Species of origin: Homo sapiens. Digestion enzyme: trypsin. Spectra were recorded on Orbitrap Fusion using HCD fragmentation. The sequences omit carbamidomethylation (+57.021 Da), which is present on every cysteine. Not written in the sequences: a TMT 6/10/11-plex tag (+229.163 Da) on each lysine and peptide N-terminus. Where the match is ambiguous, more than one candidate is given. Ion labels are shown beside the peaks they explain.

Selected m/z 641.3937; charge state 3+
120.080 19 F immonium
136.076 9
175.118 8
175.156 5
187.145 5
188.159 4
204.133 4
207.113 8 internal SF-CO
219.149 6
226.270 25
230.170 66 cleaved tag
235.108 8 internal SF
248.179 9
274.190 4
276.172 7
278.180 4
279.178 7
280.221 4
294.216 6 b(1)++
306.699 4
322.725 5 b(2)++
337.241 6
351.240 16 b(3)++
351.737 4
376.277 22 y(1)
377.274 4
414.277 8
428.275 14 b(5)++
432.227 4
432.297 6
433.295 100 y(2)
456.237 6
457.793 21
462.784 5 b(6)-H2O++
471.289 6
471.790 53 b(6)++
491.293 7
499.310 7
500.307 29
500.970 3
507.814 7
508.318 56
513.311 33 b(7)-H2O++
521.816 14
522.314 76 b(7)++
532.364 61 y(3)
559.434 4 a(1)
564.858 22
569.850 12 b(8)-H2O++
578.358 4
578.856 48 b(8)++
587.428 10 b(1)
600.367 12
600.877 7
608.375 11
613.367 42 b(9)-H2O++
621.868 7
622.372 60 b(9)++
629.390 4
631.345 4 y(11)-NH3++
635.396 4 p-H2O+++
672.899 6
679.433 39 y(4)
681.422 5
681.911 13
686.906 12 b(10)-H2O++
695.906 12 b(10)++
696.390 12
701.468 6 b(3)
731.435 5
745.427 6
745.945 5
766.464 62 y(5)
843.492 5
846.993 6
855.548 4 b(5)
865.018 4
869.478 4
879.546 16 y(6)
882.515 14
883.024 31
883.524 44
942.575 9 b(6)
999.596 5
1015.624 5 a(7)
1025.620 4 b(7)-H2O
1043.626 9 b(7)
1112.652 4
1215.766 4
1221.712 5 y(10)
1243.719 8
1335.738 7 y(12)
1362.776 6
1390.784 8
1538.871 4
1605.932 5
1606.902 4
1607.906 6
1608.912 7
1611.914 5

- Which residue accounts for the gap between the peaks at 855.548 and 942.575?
  Measured gap 87.027 versus residue mass 87.032: a match to serine (S).

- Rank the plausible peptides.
  KGGPGSTLSFVGK
Match confidence: 99%
Competing matches: none found

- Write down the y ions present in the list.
  y1, y2, y3, y4, y5, y6, y10 and y12.